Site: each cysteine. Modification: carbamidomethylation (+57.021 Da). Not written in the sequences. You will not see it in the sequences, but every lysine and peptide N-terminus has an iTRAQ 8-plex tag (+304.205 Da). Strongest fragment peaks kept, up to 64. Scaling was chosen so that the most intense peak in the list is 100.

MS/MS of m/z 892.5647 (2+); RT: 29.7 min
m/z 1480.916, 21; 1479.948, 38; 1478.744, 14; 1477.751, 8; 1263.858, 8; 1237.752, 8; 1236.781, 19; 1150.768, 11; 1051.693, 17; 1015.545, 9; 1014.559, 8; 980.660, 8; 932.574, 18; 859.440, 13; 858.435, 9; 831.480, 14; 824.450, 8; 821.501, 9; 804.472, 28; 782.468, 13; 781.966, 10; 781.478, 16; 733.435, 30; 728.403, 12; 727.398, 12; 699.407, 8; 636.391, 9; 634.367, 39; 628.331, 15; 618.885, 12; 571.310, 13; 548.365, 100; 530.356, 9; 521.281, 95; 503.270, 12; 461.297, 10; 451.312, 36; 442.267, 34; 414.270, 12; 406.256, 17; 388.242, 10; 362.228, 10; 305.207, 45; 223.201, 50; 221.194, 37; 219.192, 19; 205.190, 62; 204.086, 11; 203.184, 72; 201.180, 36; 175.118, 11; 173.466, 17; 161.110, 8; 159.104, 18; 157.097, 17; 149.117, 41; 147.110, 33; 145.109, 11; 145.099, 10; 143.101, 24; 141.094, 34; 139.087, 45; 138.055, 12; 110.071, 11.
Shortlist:
- TDIVAKPK - 0.99
Modifications: only the fixed ones | Calculated monoisotopic mass: 1783.1335 Da | Error: -10.5 ppm | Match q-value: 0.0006 | Precursor neutral mass: 1783.115 Da | Order taken from the database: none
Peak labels: cleaved tag at 305.207, b1 at 406.256, y1 at 451.312, b2-H2O at 503.270, b2 at 521.281, y2-H2O at 530.356, y2 at 548.365, b6^2+ at 618.885, b3 at 634.367, b4 at 733.435, b5 at 804.472, y3 at 980.660, y4 at 1051.693, y5 at 1150.768, b6 at 1236.781, y6 at 1263.858

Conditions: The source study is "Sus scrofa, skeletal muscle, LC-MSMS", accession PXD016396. The sample under study is from Sus scrofa domesticus. Sample details: run type: fraction series; strain: Duroc x Landrace x Large White crossbred; material: longissimus dorsi skeletal muscle; multiplexed diets: control (1.31% lysine), lysine deficiency (0.83% lysine), lysine rescue, pooled reference; fraction: 14. For digestion, trypsin was used. Setup: Orbitrap Fusion, HCD.